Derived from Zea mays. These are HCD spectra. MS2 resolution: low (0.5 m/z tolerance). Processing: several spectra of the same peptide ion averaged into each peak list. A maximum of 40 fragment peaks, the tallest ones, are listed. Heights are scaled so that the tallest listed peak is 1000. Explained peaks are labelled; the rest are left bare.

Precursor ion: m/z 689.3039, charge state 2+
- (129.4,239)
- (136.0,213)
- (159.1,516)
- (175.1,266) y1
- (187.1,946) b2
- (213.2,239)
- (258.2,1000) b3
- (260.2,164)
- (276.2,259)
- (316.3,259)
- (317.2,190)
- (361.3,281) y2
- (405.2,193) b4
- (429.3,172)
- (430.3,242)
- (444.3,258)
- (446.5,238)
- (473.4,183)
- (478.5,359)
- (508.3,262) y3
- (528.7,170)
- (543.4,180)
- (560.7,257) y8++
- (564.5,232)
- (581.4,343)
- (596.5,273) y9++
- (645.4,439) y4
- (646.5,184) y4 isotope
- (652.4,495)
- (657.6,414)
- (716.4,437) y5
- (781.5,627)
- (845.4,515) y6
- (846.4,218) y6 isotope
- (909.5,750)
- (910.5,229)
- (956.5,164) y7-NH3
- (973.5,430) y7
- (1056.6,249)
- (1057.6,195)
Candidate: DAAFQEAHM(ox)WR
Confidence in the match: confident
Monoisotopic mass: 1376.5932 Da
Share of listed intensity explained: 44%
Backbone bonds with an ion: 9 of 10